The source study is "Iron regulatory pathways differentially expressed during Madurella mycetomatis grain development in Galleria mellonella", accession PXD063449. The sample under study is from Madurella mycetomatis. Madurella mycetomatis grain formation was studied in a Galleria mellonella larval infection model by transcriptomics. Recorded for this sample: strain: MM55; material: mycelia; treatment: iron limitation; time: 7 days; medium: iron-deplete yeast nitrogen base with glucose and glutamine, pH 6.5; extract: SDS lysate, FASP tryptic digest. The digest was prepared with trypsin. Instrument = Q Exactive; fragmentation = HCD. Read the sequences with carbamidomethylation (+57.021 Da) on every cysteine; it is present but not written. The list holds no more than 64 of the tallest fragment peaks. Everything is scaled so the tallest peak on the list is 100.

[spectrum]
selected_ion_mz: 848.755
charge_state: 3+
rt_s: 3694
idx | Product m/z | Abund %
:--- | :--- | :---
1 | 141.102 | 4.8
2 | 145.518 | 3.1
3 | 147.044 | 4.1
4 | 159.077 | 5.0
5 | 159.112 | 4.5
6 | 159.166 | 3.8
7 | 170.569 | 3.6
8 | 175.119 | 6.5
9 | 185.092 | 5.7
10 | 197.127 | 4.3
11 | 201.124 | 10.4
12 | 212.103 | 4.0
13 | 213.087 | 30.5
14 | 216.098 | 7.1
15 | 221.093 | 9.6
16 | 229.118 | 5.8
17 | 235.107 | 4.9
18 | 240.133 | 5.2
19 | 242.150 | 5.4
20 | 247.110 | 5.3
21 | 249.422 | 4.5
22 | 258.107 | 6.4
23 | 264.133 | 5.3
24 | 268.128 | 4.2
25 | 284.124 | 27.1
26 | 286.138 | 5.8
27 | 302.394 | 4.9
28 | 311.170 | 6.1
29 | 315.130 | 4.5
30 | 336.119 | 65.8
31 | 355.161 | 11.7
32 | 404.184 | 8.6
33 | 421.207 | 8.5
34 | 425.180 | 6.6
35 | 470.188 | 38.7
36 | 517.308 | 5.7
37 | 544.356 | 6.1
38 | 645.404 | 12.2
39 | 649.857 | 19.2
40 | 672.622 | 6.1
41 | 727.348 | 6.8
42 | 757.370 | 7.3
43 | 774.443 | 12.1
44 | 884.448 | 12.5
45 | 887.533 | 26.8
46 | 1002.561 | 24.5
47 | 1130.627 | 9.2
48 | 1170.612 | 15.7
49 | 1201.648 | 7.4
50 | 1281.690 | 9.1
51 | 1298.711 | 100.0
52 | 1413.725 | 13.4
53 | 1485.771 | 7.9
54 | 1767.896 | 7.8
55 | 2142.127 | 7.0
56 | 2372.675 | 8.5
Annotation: 185.09 is internal PD-28, 201.12 is internal SL, 213.09 is internal PD, 216.10 is internal AGS, 221.09 is b2, 229.12 is internal DI, 242.15 is internal QL, 258.11 is internal DAA, 284.12 is internal PDA, 286.14 is internal GDI, 315.13 is internal AQD, 336.12 is b3, 355.16 is internal PDAA, 470.19 is internal PDAAD, 544.36 is y4, 645.40 is y5, 649.86 is y11^2, 774.44 is y6, 884.45 is y16^2, 887.53 is y7, 1002.56 is y8, 1130.63 is y9, 1201.65 is y10, 1281.69 is y11-17, 1298.71 is y11, 1413.73 is y12, 1767.90 is y16
Peptide call: YGDIAGSLPDAADPAQDLETQLRK
Certainty: 0.99
Monoisotopic mass: 2543.2504 Da; Matched intensity: 74%; Cleavages seen: 12 of 23; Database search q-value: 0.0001; Source protein: Ubiquitin carboxyl-terminal hydrolase (MMYC01_202179, A0A175WBD4); Protein positions: 330-353; Taxon: Madurella mycetomatis